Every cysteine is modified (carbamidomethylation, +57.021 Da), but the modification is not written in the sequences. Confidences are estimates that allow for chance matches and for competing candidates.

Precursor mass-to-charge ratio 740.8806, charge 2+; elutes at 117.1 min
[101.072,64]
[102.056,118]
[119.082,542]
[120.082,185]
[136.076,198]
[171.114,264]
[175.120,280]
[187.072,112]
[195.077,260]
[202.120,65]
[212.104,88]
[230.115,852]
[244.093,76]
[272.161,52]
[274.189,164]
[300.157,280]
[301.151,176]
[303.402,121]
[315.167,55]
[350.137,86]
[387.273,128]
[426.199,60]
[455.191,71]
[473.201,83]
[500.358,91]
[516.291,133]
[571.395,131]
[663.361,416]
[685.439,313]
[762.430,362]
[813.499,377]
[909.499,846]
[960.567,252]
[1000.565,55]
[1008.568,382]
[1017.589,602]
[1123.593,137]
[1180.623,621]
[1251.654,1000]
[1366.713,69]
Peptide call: TQAGDVFVFNNLR (prob. 0.90)
Molecular formula: C66H101N19O20 | Theoretical neutral mass: 1479.7470 Da | Bonds covered: 9 of 12
Annotation:
[101.072,64] "imm(Q)"
[102.056,118] "?"
[119.082,542] "?"
[120.082,185] "imm(F)"
[136.076,198] "?"
[171.114,264] "?"
[175.120,280] "y1"
[187.072,112] "?"
[195.077,260] "?"
[202.120,65] "a2"
[212.104,88] "b2-H2O"
[230.115,852] "b2"
[244.093,76] "AGD internal"
[272.161,52] "?"
[274.189,164] "?"
[300.157,280] "?"
[301.151,176] "b3"
[303.402,121] "?"
[315.167,55] "?"
[350.137,86] "?"
[387.273,128] "?"
[426.199,60] "?"
[455.191,71] "b5-H2O"
[473.201,83] "b5"
[500.358,91] "?"
[516.291,133] "y4"
[571.395,131] "?"
[663.361,416] "y5"
[685.439,313] "?"
[762.430,362] "y6"
[813.499,377] "?"
[909.499,846] "y7"
[960.567,252] "?"
[1000.565,55] "?"
[1008.568,382] "y8"
[1017.589,602] "?"
[1123.593,137] "y9"
[1180.623,621] "y10"
[1251.654,1000] "y11"
[1366.713,69] "?"
Further peaks fit a co-eluting peptide: LGEYGFQNALIVR, 2+, precursor 740.41. Ions: b2 171.114, y2 274.189, b3 300.157, y3 387.273, y4 500.358, y5 571.395, y6 685.439, y7 813.499, y8 960.567, y9 1017.589, y12 1366.713

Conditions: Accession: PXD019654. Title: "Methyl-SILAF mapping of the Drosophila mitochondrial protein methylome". The biological source of the sample is Drosophila melanogaster. Digestion was done with trypsin. Fragmentation | HCD.